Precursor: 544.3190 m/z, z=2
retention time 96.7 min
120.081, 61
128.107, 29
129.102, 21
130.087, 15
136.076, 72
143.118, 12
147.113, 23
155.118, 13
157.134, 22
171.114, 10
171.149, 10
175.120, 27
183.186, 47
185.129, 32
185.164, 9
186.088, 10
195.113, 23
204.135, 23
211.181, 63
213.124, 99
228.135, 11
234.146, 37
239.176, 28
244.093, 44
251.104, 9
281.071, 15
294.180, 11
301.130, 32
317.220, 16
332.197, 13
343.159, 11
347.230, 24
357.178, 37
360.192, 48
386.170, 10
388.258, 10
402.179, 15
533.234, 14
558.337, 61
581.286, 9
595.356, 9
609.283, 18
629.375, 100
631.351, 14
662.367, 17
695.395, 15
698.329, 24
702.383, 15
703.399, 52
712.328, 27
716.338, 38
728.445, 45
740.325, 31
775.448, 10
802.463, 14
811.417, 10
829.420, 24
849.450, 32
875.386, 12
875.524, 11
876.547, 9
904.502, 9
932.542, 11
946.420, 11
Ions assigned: 120.081 immonium F, 128.107 a1, 175.120 y1, 185.129 a2, 195.113 b2-18, 213.124 b2, 228.135 VAG internal, 332.197 a3, 360.192 b3, 558.337 y5, 629.375 y6, 728.445 y7, 932.542 y9
Interpretation: (ac)-LGFVAGVVQR (good)
Modifications: acetylation on the N-terminus | Molecular formula: C50H82N14O13 | Calculated mass: 1086.6186 Da | Bonds covered: 6 of 9 | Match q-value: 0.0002 | Order not fixed by the main ion series: G6-Q9

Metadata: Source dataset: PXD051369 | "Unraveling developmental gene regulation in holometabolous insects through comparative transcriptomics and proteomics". Sample: Bombyx mori. The sample: material: whole animal; time: pupa, day 3 post-pupation; stage: pupa. Enzyme used for proteolysis: trypsin. Fragmentation: HCD; instrument: Orbitrap Exploris 480.